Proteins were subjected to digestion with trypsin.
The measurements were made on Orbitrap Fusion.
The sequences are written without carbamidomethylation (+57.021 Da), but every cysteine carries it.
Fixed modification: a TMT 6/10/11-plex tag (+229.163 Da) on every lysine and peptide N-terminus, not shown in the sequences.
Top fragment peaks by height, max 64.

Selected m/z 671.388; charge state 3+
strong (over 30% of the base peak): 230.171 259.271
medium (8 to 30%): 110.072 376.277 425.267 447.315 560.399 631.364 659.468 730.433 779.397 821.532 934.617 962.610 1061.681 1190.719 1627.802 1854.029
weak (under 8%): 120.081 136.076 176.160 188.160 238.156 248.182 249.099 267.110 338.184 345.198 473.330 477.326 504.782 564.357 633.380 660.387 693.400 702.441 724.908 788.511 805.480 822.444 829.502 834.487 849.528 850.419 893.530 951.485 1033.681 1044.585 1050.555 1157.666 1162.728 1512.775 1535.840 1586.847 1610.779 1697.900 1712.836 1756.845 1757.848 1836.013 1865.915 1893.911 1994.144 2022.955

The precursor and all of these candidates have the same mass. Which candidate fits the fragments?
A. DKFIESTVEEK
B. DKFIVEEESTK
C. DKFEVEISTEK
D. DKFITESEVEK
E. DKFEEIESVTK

Final answer: B, DKFIVEEESTK.

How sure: confident, 99%
Explained peaks:
120.081 immonium F
230.171 whole tag
345.198 b1
376.277 y1
425.267 b3^2
477.326 y2
564.357 y3
660.387 b7^2
693.400 y4
724.908 b8^2
821.532 a3
822.444 y5
834.487 y10^2
849.528 b3
934.617 a4
951.485 y6
962.610 b4
1033.681 a5
1050.555 y7
1061.681 b5
1162.728 a6
1190.719 b6
1535.840 b9